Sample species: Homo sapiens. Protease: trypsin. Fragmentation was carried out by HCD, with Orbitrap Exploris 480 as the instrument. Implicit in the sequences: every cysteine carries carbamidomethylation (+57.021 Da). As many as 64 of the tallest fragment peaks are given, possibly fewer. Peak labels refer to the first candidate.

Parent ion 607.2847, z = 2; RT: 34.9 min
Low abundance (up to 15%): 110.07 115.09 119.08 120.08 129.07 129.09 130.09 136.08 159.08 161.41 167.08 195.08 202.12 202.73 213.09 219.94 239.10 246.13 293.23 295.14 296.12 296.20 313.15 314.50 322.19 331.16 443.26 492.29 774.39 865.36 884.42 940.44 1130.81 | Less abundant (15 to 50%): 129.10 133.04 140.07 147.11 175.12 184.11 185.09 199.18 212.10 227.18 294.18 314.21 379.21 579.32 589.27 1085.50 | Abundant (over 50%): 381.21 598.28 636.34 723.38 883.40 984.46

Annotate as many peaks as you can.
immonium F = 120.08, immonium C(cam) = 133.04, y1 = 175.12, a2 = 202.12, b2-H2O = 212.10, b2-NH3 = 213.09, b3-H2O = 313.15, y2 = 322.19, b3 = 331.16, y3 = 379.21, y4 = 492.29, y5 = 579.32, parent-H2O 2+ = 598.28, y6 = 636.34, y7 = 723.38, y8 = 883.40, y9 = 984.46, y10 = 1085.50

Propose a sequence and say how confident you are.
QTTCSGSLGFR
ID confidence: 99%
Not ruled out: none found

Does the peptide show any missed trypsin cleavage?
Zero.

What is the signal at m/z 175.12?
m/z 175.12, ion y1, the last residue (R), charge 1+.